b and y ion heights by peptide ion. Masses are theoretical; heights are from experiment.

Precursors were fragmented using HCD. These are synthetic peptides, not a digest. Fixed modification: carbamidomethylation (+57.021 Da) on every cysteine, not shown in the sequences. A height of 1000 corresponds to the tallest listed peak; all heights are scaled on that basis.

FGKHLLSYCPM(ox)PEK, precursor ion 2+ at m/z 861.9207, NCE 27
333.192,311 <b3>
373.208,654 <y3>
470.251,198 <b4>
583.335,747 <b5>
617.296,434 <y5>
695.828,980 <y11^2+>
696.419,829 <b6>
759.876,363 <y12^2+>
783.451,235 <b7>
788.387,205 <y13^2+>
946.515,267 <b8>
1027.422,1000 <y8>
1106.545,315 <b9>
1140.506,831 <y9>
1253.590,559 <y10>
1350.633,440 <b11>
1390.649,303 <y11>

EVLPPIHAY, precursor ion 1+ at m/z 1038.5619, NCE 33
229.118,54 <b2>
342.202,22 <b3>
390.177,270 <y3>
439.255,31 <b4>
503.261,10 <y4>
536.308,24 <b5>
600.314,93 <y5>
649.392,35 <b6>
697.367,1000 <y6>
786.451,102 <b7>
810.451,54 <y7>
857.488,52 <b8>

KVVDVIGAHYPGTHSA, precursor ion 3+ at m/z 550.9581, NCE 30
177.087,151 <y2>
228.171,96 <b2>
285.138,53 <y6^2+>
314.146,84 <y3>
327.239,57 <b3>
366.669,14 <y7^2+>
415.194,24 <y4>
435.199,85 <y8^2+>
442.266,48 <b4>
460.272,616 <b9^2+>
472.215,45 <y5>
499.228,88 <y10^2+>
541.334,64 <b5>
541.803,218 <b10^2+>
555.770,111 <y11^2+>
569.268,1000 <y6>
605.304,167 <y12^2+>
618.840,25 <b12^2+>
662.818,198 <y13^2+>
669.364,88 <b13^2+>
711.440,32 <b7>
712.352,626 <y14^2+>
732.331,268 <y7>
737.894,41 <b14^2+>
761.886,306 <y15^2+>
782.477,212 <b8>
869.390,83 <y8>
919.536,80 <b9>
940.427,22 <y9>
997.449,136 <y10>
1082.599,26 <b10>
1110.533,54 <y11>
1209.601,16 <y12>
1324.628,13 <y13>

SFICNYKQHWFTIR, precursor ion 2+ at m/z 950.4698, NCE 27
175.119,654 <y1>
235.108,629 <b2>
389.251,216 <y3>
536.319,431 <y4>
722.398,591 <y5>
776.878,583 <y11^2+>
785.329,319 <b6>
833.420,545 <y12^2+>
859.457,906 <y6>
987.516,1000 <y7>
1041.482,255 <b8>
1115.611,654 <y8>
1278.674,223 <y9>
1392.717,306 <y10>
1552.748,348 <y11>

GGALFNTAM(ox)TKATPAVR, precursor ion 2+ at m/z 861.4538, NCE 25
175.119,238 <y1>
299.171,142 <b4>
442.277,1000 <y4>
446.240,281 <b5>
614.362,629 <y6>
638.838,281 <y12^2+>
712.372,853 <y13^2+>
742.457,227 <y7>
990.540,251 <y9>
1061.577,287 <y10>
1162.625,512 <y11>
1276.668,291 <y12>
1280.630,273 <b13>

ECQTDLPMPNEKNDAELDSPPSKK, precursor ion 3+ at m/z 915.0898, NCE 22
147.113,18 <y1>
290.081,143 <b2>
418.139,56 <b3>
459.293,17 <y4>
519.187,33 <b4>
536.288,32 <y10^2+>
556.345,69 <y5>
634.214,92 <b5>
643.377,140 <y6>
650.823,20 <y12^2+>
714.870,40 <y13^2+>
747.298,162 <b6>
758.404,66 <y7>
779.391,21 <y14^2+>
836.413,23 <y15^2+>
836.851,22 <b14^2+>
871.488,79 <y8>
872.369,56 <b15^2+>
884.939,438 <y16^2+>
936.891,36 <b16^2+>
950.459,58 <y17^2+>
975.391,55 <b8>
998.986,1000 <y18^2+>
1050.946,31 <b18^2+>
1055.528,235 <y19^2+>
1071.568,45 <y10>
1113.041,158 <y20^2+>
1163.565,183 <y21^2+>
1227.594,114 <y22^2+>

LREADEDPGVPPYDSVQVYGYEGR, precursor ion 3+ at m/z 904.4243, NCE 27
175.119,20 <y1>
232.140,22 <y2>
361.183,16 <y3>
415.188,14 <b7^2+>
492.225,22 <b9^2+>
541.759,23 <b10^2+>
581.268,32 <y5>
585.299,29 <b5>
590.286,16 <b11^2+>
714.342,17 <b6>
744.331,69 <y6>
766.854,34 <y13^2+>
815.381,1000 <y14^2+>
829.369,178 <b7>
843.400,34 <y7>
971.458,63 <y8>
983.443,130 <b9>
1070.526,12 <y9>
1082.511,447 <b10>
1094.513,14 <b20^2+>
1157.559,38 <y10>
1240.566,12 <b22^2+>
1435.649,17 <y12>
1532.702,44 <y13>
1629.754,64 <y14>

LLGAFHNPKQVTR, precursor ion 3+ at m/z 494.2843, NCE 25
175.119,7 <y1>
227.175,106 <b2>
284.197,15 <b3>
364.724,6 <y6^2+>
375.235,4 <y3>
421.746,6 <y7^2+>
490.275,44 <y8^2+>
503.294,19 <y4>
563.809,63 <y9^2+>
599.328,35 <y10^2+>
627.839,1000 <y11^2+>
684.381,170 <y12^2+>
728.441,35 <y6>
842.484,16 <y7>

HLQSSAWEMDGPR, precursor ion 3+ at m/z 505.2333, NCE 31
175.119,100 <y1>
190.108,9 <b3^2+>
251.150,229 <b2>
272.172,61 <y2>
288.134,53 <y5^2+>
329.193,1000 <y3>
379.209,91 <b3>
405.698,32 <b7^2+>
444.220,431 <y4>
466.241,86 <b4>
470.220,10 <b8^2+>
553.273,90 <b5>
575.261,732 <y5>
624.310,520 <b6>
704.303,599 <y6>
810.389,191 <b7>
890.383,160 <y7>
939.432,106 <b8>
961.420,27 <y8>

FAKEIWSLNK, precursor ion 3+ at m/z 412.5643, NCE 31
147.113,153 <y1>
219.113,92 <b2>
231.140,20 <y4^2+>
261.156,632 <y2>
324.179,12 <y5^2+>
347.208,107 <b3>
374.240,193 <y3>
388.211,14 <b6^2+>
431.727,18 <b7^2+>
461.272,1000 <y4>
476.250,416 <b4>
509.290,95 <y8^2+>
544.809,107 <y9^2+>
589.334,287 <b5>
647.351,281 <y5>
760.435,83 <y6>
775.414,13 <b6>
862.446,12 <b7>
889.478,168 <y7>

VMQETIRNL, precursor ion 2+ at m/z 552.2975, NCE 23
231.116,324 <b2>
402.246,335 <y3>
437.243,477 <y7^2+>
486.750,296 <b8^2+>
502.763,246 <y8^2+>
616.378,357 <y5>
745.420,426 <y6>
873.479,1000 <y7>
1004.519,178 <y8>